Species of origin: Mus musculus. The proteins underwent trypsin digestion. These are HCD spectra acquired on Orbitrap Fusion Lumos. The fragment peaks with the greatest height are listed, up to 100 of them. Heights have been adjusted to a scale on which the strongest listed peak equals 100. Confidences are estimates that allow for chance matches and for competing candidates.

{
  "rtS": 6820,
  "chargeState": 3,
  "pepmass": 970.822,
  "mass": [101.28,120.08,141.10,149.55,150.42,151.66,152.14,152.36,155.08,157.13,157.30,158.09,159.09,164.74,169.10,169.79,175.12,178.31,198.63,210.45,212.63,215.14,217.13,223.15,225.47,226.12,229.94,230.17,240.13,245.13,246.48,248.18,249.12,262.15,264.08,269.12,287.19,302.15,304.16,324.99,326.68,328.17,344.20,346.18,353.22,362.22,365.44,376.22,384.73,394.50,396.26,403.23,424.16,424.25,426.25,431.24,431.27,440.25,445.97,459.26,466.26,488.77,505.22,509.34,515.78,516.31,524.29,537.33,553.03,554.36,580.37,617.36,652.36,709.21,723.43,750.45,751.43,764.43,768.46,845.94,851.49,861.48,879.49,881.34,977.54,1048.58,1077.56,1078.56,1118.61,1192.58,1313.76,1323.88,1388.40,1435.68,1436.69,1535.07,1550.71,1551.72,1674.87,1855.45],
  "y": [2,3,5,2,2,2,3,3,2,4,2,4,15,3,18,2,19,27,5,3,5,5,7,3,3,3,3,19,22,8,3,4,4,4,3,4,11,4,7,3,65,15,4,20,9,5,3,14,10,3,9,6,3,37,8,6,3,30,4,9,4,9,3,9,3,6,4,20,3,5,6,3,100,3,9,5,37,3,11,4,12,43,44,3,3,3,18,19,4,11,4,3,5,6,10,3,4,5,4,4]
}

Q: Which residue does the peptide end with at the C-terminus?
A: Arginine, R.

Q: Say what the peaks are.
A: [(175.12, "y1"), (304.16, "y2"), (403.23, "y3"), (516.31, "y4"), (617.36, "y5"), (764.43, "y6"), (861.48, "y7"), (431.24, "y7++"), (1077.56, "y9"), (1192.58, "y10"), (1435.68, "y12"), (1550.71, "y13"), (287.19, "b1"), (424.25, "b2"), (212.63, "b2++"), (537.33, "b3"), (652.36, "b4"), (326.68, "b4++"), (751.43, "b5"), (376.22, "b5++"), (879.49, "b6"), (440.25, "b6++"), (488.77, "b7++"), (524.29, "b8++"), (1118.61, "b9"), (158.09, "y1-NH3"), (515.78, "b8-NH3++"), (396.26, "a2"), (509.34, "a3"), (723.43, "a5"), (851.49, "a6"), (141.10, "int(PA-CO)"), (169.10, "int(PA)"), (215.14, "int(TL)"), (217.13, "int(PF-CO)"), (226.12, "int(QP)"), (240.13, "int(PAA)"), (245.13, "int(PF)"), (249.12, "int(FT)"), (328.17, "int(PFT-H2O)"), (346.18, "int(PFT)"), (353.22, "int(PAAL)"), (459.26, "int(PFTL)"), (120.08, "immonium F"), (159.09, "immonium W"), (230.17, "intact tag"), (1078.56, "y9 isotope"), (1551.72, "y13 isotope")]

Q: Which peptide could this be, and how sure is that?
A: {"(tmt)-GHLDVQPAALEDGWDSEPFTLVER": "almost certain"}

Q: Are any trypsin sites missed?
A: None were missed.

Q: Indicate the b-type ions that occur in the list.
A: b1, b2, b3, b4, b5, b6, b7, b8 and b9.

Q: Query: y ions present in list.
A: y1, y2, y3, y4, y5, y6, y7, y9, y10, y12 and y13.

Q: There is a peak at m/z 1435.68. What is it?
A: The ion y12 gives the peak at m/z 1435.68; it corresponds to the last 12 residues (GWDSEPFTLVER), charge 1+.